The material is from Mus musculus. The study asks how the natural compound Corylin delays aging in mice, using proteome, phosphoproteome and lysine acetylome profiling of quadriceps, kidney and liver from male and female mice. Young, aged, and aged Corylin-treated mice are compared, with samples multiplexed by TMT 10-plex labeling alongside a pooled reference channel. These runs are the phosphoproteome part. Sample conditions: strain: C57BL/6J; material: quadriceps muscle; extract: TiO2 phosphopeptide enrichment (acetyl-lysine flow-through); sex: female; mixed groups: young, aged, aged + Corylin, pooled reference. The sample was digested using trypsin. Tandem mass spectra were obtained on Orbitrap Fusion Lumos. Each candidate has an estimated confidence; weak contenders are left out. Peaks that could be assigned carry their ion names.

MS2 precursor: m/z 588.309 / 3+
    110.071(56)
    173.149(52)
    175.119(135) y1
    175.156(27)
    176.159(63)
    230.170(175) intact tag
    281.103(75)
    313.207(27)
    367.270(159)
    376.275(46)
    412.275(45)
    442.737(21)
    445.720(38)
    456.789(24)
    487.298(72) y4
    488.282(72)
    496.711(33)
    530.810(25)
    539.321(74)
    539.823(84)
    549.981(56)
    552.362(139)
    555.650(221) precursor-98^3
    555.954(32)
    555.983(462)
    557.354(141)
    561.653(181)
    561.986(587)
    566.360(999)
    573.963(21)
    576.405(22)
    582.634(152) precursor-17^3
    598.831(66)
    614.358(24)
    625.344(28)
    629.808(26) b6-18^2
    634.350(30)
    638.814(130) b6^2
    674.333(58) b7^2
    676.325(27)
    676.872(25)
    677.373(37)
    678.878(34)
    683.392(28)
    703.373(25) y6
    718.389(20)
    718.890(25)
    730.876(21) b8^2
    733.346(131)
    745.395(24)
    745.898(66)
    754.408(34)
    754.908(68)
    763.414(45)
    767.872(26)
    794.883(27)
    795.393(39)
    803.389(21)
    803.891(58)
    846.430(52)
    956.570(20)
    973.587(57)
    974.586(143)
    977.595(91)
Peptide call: (+229.16)-TK(+229.16)Y(+79.97)ETDAIQR - 0.60; (+229.16)-T(+79.97)K(+229.16)YETDAIQR - 0.25
The site of the modification is ambiguous.